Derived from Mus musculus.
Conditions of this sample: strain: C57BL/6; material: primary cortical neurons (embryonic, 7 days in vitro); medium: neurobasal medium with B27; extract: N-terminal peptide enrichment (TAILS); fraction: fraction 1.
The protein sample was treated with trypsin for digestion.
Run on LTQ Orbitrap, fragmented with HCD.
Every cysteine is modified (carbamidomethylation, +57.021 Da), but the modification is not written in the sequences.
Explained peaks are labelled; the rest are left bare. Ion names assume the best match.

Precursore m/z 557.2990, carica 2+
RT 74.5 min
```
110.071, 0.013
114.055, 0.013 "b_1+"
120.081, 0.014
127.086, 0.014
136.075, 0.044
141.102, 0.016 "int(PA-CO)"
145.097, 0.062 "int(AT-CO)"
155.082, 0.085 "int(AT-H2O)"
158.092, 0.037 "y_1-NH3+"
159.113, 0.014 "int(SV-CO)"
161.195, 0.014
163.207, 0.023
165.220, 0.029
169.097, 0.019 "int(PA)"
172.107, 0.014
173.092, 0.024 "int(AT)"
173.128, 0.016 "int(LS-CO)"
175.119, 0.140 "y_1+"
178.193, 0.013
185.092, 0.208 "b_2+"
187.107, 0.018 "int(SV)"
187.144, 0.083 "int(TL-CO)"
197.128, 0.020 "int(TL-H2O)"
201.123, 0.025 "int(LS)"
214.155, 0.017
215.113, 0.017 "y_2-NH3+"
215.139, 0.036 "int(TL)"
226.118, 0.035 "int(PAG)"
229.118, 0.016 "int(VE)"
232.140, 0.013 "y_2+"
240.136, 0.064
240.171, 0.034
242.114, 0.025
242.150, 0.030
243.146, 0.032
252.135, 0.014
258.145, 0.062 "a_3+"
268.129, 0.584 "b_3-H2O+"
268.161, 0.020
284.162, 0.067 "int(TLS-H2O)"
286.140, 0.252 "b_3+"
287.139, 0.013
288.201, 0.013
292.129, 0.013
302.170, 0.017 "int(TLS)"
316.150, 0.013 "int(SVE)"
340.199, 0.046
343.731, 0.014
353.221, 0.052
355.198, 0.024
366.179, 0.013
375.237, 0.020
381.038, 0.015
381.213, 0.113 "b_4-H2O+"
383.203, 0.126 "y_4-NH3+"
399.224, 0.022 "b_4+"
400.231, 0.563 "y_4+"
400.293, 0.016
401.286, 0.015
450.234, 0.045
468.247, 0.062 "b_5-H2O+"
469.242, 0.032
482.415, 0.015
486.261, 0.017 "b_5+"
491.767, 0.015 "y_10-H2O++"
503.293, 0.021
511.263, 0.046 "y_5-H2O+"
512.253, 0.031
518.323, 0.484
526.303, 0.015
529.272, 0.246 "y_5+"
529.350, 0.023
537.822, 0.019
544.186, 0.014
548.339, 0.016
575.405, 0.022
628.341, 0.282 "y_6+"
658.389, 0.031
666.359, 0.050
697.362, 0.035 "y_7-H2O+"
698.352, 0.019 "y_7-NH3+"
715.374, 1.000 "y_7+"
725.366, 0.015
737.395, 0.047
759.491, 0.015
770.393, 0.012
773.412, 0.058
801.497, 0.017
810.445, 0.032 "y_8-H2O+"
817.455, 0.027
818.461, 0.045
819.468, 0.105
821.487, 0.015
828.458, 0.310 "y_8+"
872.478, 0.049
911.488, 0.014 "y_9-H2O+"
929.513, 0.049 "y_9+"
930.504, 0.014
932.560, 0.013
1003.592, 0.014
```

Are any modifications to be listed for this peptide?
Yes: acetylation on the N-terminus.

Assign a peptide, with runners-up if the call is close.
1. [Acetyl]-AATLSVEPAGR (prob. 0.99)

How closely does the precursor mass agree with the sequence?
Against the calculated m/z of 557.2986, the error is +0.8 ppm.

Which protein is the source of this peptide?
Acyl-coenzyme A thioesterase 6 (Acot6, Q32Q92), residues 2 to 12.

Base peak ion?
At m/z 715.374 the ion is y_7+, which denotes the last 7 residues (SVEPAGR), charge 1+.

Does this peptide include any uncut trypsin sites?
Count: 0.